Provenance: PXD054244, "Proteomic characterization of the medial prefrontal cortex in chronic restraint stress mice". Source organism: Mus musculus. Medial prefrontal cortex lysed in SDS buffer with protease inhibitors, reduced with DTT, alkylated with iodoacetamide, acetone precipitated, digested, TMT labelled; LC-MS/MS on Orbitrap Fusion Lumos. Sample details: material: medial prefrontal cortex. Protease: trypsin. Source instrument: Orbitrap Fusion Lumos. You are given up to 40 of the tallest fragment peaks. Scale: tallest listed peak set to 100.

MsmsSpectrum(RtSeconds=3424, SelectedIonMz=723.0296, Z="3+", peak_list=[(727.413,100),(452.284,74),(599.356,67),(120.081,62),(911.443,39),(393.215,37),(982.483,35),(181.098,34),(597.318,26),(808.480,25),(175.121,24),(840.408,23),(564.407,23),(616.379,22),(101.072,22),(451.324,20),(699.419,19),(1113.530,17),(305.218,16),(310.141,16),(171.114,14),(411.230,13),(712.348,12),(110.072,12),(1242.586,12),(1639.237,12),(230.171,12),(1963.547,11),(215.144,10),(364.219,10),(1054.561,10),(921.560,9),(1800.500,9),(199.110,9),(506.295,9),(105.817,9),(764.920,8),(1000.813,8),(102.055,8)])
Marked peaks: 175.121 is y1; 597.318 is y4; 712.348 is y5; 840.408 is y6; 911.443 is y7; 982.483 is y8; 1113.530 is y9; 452.284 is b1; 599.356 is b2; 727.413 is b3; 1054.561 is b6; 699.419 is a3; 171.114 is int. PT-CO; 181.098 is int. PT-H2O; 199.110 is int. PT; 101.072 is immonium Q; 102.055 is immonium E; 120.081 is immonium F; 305.218 is intact tag
Candidate peptides: {"[TMTpro]-FFQPTEMAAQDFFQR": "almost certain"}
Calculated mass: 2166.0529 Da; Explained intensity: 68%; Bonds covered: 10 of 14; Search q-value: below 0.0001; Measured neutral mass: 2166.067 Da